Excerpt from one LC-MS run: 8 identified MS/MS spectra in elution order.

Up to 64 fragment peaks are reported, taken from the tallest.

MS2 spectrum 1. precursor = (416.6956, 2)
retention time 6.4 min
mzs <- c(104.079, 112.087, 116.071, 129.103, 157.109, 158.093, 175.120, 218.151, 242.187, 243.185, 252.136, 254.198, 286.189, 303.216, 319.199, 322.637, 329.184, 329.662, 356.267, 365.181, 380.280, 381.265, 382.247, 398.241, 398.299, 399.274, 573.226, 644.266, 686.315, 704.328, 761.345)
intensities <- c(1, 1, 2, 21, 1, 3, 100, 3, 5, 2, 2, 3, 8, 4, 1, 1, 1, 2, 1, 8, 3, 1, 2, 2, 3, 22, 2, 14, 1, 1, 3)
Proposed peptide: AGERDDLG
Match confidence: probable
PTMs: none | Theoretical neutral mass: 831.3723 Da | Precursor error: +5.3 ppm | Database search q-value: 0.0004 | Precursor neutral mass: 831.377 Da
Peak annotations: b6+ = 644.266 | y7+ = 761.345 | imm. R-NH3 = 112.087 | b6++ = 322.637 | y6+ = 704.328 | y6-H2O+ = 686.315

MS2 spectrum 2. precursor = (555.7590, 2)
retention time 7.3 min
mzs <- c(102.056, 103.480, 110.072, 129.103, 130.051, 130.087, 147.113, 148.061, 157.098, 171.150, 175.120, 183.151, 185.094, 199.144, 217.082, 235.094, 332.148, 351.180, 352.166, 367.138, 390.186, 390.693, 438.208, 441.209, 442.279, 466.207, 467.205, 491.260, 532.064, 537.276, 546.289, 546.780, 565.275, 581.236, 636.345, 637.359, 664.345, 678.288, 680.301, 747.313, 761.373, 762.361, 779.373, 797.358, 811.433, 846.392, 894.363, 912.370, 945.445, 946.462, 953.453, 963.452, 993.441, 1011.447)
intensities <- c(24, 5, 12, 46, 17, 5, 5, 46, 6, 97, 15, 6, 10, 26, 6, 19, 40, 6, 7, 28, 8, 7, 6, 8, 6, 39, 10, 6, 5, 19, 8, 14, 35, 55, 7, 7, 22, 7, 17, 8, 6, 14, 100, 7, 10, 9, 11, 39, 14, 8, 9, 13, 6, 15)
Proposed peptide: VVDNHVDPSE
Match confidence: confident
PTMs: none | Theoretical neutral mass: 1109.4989 Da | Precursor error: +4.1 ppm | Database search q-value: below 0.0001 | Precursor neutral mass: 1109.503 Da
Peak annotations: b7+ = 779.373 | a2+ = 171.150 | y1+ = 148.061 | y3+ = 332.148 | y8+ = 912.370 | int VDNH = 466.207 | b5+ = 565.275 | int DNH = 367.138 | b2+ = 199.144 | imm. E = 102.056 | b6+ = 664.345 | y2+ = 235.094 | y1-H2O+ = 130.051 | y9+ = 1011.447 | b9-H2O+ = 945.445 | b7-NH3+ = 762.361 | b9+ = 963.452 | imm. H = 110.072 | y8-H2O+ = 894.363 | int PS = 185.094 | b7++ = 390.186 | int HVD = 352.166 | y7+ = 797.358 | a6+ = 636.345 | int NHV = 351.180 | y9-H2O+ = 993.441 | int PS-CO = 157.098 | b7-H2O+ = 761.373 | y2-H2O+ = 217.082

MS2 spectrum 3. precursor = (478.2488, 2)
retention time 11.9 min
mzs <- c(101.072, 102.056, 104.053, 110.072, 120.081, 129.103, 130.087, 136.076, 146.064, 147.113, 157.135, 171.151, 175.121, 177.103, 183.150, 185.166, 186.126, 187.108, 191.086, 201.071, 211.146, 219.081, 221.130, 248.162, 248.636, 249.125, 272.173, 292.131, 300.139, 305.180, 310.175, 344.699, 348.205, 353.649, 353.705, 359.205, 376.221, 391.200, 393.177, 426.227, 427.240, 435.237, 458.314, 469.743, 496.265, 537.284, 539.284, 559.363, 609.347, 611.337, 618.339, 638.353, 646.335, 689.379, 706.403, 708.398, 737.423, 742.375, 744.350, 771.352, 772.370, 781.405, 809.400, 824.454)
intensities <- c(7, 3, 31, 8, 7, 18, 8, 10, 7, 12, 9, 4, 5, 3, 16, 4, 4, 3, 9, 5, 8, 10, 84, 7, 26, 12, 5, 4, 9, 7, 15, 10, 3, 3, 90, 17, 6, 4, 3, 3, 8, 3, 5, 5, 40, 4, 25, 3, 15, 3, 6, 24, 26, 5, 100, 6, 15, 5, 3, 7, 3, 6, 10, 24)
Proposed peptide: MSVVYQTK
Match confidence: probable
PTMs: none | Theoretical neutral mass: 954.4845 Da | Precursor error: -1.5 ppm | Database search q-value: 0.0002 | Precursor neutral mass: 954.483 Da
Peak annotations: imm. M = 104.053 | y4+ = 539.284 | y7+ = 824.454 | y5+ = 638.353 | y1-H2O+ = 129.103 | y6+ = 737.423 | y1+ = 147.113 | b2+ = 219.081 | imm. Y = 136.076 | a2+ = 191.086 | b3-H2O+ = 300.139 | y1-NH3+ = 130.087 | y2+ = 248.162 | imm. Q = 101.072 | y3+ = 376.221 | b2-H2O+ = 201.071 | precursor-NH3++ = 469.743 | int VYQ = 391.200 | int YQT = 393.177
Probably mixed in: TFPLHSPR (2+), giving y1+ = 175.121 | b2+ = 249.125 | y2+ = 272.173 | y3+ = 359.205 | y4+ = 496.265 | y5+ = 609.347 | y6+ = 706.403

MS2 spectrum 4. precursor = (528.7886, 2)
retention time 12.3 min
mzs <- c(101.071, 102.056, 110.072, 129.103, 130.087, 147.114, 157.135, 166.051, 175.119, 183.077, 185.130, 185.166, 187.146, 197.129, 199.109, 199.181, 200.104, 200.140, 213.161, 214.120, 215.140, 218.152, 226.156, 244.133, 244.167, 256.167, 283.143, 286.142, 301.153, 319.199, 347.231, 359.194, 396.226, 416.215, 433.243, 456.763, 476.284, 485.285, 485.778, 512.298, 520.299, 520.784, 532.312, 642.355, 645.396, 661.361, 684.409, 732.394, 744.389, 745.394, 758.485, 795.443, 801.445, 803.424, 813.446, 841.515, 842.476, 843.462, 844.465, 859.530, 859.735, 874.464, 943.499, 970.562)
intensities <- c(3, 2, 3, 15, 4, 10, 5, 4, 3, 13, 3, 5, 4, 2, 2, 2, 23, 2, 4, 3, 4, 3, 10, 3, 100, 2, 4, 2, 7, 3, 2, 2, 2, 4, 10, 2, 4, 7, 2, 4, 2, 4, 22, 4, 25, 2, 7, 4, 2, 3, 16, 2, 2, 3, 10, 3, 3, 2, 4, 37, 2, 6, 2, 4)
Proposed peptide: SGVESHLSLK
Match confidence: probable
PTMs: none | Theoretical neutral mass: 1055.5611 Da | Precursor error: +1.4 ppm | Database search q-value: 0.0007 | Precursor neutral mass: 1055.563 Da
Peak annotations: y1-H2O+ = 129.103 | y1+ = 147.114 | y7+ = 813.446 | y6+ = 684.409 | y1-NH3+ = 130.087 | b3+ = 244.133 | imm. H = 110.072 | y3+ = 347.231 | y7-H2O+ = 795.443 | y8++ = 456.763 | imm. E = 102.056

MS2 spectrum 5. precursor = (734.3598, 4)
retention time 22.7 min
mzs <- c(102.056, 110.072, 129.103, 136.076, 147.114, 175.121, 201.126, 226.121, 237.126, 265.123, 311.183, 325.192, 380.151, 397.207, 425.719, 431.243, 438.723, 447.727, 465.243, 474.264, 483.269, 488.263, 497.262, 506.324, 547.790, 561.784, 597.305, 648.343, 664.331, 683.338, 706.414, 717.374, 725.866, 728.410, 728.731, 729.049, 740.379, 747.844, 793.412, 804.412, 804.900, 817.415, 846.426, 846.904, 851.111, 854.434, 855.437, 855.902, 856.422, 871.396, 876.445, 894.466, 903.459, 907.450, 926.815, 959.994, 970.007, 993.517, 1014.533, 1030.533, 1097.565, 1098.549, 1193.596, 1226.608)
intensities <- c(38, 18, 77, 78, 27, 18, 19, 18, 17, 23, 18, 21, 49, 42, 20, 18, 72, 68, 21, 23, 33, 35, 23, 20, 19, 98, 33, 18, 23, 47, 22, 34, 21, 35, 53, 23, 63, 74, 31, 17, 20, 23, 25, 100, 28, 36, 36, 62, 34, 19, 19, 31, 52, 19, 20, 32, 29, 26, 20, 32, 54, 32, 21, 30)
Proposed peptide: LRVHDGDTVEAGDELTEGSVNPHDMLK
Match confidence: probable
PTMs: none | Theoretical neutral mass: 2933.3825 Da | Precursor error: +9.4 ppm | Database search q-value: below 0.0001 | Precursor neutral mass: 2933.410 Da
Peak annotations: b10++ = 561.784 | y1-H2O+ = 129.103 | b14++ = 747.844 | b8-H2O++ = 438.723 | b8++ = 447.727 | y6+ = 740.379 | y10+ = 1097.565 | b13++ = 683.338 | b7++ = 397.207 | imm. E = 102.056 | y7+ isotope = 855.437 | y7+ = 854.434 | y4-H2O+ = 488.263 | b11++ = 597.305 | b7+ = 793.412 | b8+ = 894.466 | y11+ = 1226.608 | y1+ = 147.114 | b9+ = 993.517 | b9++ = 497.262 | y12++ = 664.331 | b11+ = 1193.596 | b4+ = 506.324 | b8-H2O+ = 876.445 | y16++ = 871.396 | b5++ = 311.183 | imm. H = 110.072

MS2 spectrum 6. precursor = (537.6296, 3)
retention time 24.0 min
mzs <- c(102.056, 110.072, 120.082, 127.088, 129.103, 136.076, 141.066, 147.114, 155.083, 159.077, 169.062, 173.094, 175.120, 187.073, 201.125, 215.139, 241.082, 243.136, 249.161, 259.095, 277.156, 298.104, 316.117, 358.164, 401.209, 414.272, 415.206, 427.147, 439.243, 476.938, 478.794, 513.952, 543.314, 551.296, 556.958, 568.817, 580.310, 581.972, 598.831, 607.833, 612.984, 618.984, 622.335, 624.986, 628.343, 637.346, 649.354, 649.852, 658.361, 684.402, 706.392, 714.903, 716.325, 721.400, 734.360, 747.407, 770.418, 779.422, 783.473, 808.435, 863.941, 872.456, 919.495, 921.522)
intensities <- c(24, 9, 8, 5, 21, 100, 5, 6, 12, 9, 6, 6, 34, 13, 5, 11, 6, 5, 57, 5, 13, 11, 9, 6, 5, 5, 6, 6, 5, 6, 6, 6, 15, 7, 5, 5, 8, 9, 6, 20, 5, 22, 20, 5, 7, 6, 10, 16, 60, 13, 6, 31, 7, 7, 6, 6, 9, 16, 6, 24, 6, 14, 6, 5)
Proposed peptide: EYREHLVAELVPR
Match confidence: probable
PTMs: none | Theoretical neutral mass: 1609.8576 Da | Precursor error: +5.8 ppm | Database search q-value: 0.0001 | Precursor neutral mass: 1609.867 Da
Peak annotations: imm. Y = 136.076 | y1+ = 175.120 | a1+ = 102.056 | y6+ = 684.402 | imm. H = 110.072 | b5++ = 358.164 | y7+ = 783.473
Probably mixed in: GPISVAFAASR (2+), giving b2+ = 155.083 | y5+ = 551.296 | y6+ = 622.335 | y7+ = 721.400 | y8+ = 808.435 | y9+ = 921.522

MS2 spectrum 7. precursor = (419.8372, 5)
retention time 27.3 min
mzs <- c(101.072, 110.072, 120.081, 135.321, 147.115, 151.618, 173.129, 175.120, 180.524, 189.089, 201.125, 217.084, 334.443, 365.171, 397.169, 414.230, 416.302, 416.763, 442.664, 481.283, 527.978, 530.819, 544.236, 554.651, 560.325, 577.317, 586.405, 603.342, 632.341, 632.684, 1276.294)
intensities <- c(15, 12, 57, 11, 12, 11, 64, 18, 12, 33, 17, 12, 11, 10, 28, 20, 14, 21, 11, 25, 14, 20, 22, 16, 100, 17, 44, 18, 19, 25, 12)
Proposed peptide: TVSEPDRHLVEFAGLLRR
Match confidence: probable
PTMs: none | Theoretical neutral mass: 2094.1334 Da | Precursor error: +7.7 ppm | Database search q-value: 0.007 | Precursor neutral mass: 2094.150 Da
Peak annotations: y14+++ = 560.325 | a2+ = 173.129 | imm. F = 120.081 | int SE-CO = 189.089 | y8++ = 481.283 | y7++ = 416.763 | y9++ = 530.819 | y16+++ = 632.341 | y15+++ = 603.342 | y1+ = 175.120 | b2+ = 201.125 | y13+++ = 527.978 | int SE = 217.084 | imm. H = 110.072

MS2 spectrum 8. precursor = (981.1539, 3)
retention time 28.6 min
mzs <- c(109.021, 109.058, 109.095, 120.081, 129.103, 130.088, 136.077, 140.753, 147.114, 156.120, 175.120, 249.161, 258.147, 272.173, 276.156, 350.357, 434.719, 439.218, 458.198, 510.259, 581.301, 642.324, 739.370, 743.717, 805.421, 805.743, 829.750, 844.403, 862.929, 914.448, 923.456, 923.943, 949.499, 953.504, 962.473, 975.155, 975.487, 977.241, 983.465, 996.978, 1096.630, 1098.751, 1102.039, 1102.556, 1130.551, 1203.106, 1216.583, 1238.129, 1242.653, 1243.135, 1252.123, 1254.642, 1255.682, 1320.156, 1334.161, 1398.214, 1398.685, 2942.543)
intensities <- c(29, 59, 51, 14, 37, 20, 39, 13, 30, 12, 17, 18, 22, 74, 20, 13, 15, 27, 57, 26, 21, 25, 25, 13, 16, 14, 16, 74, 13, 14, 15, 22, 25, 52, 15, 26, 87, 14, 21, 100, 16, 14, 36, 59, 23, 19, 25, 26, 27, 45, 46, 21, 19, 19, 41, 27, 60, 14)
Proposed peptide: REGDALPVSAFSGREDGTFPLGTAAYEK
Match confidence: probable
PTMs: none | Theoretical neutral mass: 2940.4254 Da | Precursor error: +4.9 ppm | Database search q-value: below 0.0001 | Precursor neutral mass: 2940.440 Da
Peak annotations: b19++ = 996.978 | precursor-NH3+++ = 975.487 | b16++ = 844.403 | b4+ = 458.198 | b25++ = 1252.123 | imm. Y = 136.077 | y1-H2O+ = 129.103 | b21++ = 1102.039 | y1+ = 147.114 | y3+ = 439.218 | y4+ = 510.259 | precursor-H2O+++ = 975.155 | b6+ = 642.324 | y9+ = 949.499 | b7+ = 739.370 | b24++ = 1216.583 | b22++ = 1130.551 | y2-H2O+ = 258.147 | y5+ = 581.301 | y12+ = 1254.642 | y1-NH3+ = 130.088 | y2+ = 276.156 | y26-NH3++ = 1320.156 | b18++ = 923.456 | imm. F = 120.081 | b18-H2O++ = 914.448

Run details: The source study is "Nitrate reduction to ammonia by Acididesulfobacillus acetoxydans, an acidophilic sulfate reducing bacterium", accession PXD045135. This sample is of Acididesulfobacillus acetoxydans origin. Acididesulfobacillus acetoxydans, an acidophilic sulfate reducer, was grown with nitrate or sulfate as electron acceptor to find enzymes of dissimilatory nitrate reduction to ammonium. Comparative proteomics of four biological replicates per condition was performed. The digestion used trypsin. Mass spectrometer Orbitrap Exploris 480, fragmentation HCD.